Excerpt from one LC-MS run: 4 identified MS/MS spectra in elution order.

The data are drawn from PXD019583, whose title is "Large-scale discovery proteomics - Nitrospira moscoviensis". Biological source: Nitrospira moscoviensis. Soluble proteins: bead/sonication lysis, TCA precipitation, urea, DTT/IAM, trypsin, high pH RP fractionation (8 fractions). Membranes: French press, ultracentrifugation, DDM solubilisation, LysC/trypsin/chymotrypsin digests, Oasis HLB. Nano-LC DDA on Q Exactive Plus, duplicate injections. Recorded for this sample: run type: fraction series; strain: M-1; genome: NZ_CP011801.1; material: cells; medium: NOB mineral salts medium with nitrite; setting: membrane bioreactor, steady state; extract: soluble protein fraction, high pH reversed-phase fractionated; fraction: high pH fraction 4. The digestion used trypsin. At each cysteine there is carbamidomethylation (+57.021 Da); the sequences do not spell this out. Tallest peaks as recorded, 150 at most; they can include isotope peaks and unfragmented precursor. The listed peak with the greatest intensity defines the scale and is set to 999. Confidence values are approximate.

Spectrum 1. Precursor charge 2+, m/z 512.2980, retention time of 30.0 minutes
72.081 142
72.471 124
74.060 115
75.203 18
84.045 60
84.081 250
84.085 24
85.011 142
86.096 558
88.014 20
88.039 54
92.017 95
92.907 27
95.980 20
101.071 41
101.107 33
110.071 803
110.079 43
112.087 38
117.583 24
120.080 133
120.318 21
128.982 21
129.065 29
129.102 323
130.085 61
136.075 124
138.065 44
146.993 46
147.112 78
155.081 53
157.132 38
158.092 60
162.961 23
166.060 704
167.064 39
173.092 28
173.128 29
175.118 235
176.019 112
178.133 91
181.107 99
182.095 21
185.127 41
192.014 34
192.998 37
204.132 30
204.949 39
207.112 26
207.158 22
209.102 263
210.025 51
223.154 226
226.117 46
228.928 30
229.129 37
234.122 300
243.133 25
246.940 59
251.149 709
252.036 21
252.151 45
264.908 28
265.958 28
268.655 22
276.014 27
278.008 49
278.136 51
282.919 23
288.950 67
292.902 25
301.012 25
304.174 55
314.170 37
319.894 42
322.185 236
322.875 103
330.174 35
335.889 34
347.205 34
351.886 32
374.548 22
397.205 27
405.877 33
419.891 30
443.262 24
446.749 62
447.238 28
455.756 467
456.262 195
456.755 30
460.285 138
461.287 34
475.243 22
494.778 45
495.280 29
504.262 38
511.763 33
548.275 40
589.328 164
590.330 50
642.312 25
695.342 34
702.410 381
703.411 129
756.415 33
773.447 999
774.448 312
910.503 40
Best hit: IHALELTAR
Estimated probability: 99%
Order taken from the database: T7-A8
Assigned peaks:
mz,ion
74.060,imm. T
84.045,imm. E-H2O
86.096,imm. L/I
110.071,imm. H
112.087,imm. R-NH3
155.081,int TA-H2O
157.132,int AL-CO
158.092,y1-NH3+
173.092,int TA
175.118,y1+
181.107,int HA-CO
185.127,int AL
209.102,int HA
223.154,a2+
229.129,y2-NH3+
243.133,int LE
251.149,b2+
252.151,b2+ isotope
304.174,b3-H2O+
314.170,int ALE
322.185,b3+
330.174,y3-NH3+
347.205,y3+
443.262,y4-NH3+
446.749,y8-H2O++
455.756,y8++
456.262,y8++ isotope
460.285,y4+
461.287,y4+ isotope
589.328,y5+
590.330,y5+ isotope
702.410,y6+
703.411,y6+ isotope
756.415,y7-NH3+
773.447,y7+
774.448,y7+ isotope
910.503,y8+

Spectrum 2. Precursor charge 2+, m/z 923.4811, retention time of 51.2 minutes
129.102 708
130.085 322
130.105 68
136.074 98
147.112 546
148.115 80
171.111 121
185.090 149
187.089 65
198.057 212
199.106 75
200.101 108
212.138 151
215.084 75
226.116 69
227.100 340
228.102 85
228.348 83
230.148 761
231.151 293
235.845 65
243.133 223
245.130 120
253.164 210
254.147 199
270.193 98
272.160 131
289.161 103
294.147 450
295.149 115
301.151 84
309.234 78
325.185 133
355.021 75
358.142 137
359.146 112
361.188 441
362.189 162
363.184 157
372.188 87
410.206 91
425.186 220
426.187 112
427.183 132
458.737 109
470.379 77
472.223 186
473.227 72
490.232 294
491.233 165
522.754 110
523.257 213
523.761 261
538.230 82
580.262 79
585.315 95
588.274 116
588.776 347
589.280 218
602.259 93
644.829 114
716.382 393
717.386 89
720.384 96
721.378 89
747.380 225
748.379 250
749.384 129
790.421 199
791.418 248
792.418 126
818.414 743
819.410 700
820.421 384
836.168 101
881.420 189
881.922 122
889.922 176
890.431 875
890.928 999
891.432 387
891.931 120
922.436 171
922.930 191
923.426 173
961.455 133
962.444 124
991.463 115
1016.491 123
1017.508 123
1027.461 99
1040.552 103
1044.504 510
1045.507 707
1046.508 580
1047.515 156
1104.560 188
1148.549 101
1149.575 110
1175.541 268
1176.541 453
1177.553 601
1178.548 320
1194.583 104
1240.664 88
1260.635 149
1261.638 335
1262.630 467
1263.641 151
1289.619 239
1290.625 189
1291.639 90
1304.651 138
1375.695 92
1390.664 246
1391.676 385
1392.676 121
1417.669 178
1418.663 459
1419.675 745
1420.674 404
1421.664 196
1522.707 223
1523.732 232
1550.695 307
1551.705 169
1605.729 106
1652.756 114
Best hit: VATAQATVLM[+15.9949]QPETLEK
Estimated probability: 90%
Order taken from the database: V1-A2, A4-Q5, T7-V8, M10-Q11, P12-E16
Assigned peaks:
mz,ion
129.102,y1-H2O+
130.085,y1-NH3+
130.105,y1-H2O+ isotope
147.112,y1+
148.115,y1+ isotope
171.111,b2+
254.147,b3-H2O+
272.160,b3+
325.185,b4-H2O+
716.382,y6+
717.386,y6+ isotope
991.463,y8+
1040.552,y9-CH4SO+
1104.560,y9+
1240.664,y11-CH4SO+
1304.651,y11+
1375.695,y12+

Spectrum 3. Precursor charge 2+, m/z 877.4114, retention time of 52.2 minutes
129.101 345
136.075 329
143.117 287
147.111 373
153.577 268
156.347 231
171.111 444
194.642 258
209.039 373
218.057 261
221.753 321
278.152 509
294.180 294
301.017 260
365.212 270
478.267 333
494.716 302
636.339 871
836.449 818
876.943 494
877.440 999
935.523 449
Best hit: VAMGCDGQVTVGTTVMK
Estimated probability: 90%
Order taken from the database: V1-A2, M3-Q8, T10-V11, G12-T13, T14-V15
Assigned peaks:
mz,ion
129.101,y1-H2O+
143.117,a2+
147.111,y1+
171.111,b2+
218.057,int GC
278.152,y2+
478.267,y4+
636.339,y6+
836.449,y8+
935.523,y9+

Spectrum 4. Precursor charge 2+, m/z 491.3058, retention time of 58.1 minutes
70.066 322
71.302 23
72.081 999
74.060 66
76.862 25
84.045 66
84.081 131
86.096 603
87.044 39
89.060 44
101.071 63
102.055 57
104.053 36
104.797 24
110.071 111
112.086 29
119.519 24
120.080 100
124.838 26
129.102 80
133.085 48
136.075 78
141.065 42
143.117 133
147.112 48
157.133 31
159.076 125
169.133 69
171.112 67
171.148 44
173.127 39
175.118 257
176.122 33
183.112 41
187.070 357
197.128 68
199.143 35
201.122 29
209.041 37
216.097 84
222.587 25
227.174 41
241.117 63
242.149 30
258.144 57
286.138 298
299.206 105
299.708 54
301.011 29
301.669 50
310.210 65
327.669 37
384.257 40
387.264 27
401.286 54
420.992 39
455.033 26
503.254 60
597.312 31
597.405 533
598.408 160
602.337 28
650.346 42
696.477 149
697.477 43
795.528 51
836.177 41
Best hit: DAVVPVLIR
Estimated probability: 99%
Order taken from the database: D1-A2, P5-V6
Assigned peaks:
mz,ion
70.066,imm. P
72.081,imm. V
86.096,imm. L/I
112.086,imm. R-NH3
143.117,int AV-CO
159.076,a2+
169.133,int VP-CO
171.112,int AV
171.148,int VV-CO
175.118,y1+
176.122,y1+ isotope
187.070,b2+
197.128,int VP
199.143,int VV
227.174,int LI
258.144,a3+
286.138,b3+
299.206,y5++
299.708,y5++ isotope
310.210,int PVL
384.257,y3-NH3+
401.286,y3+
597.405,y5+
598.408,y5+ isotope
696.477,y6+
697.477,y6+ isotope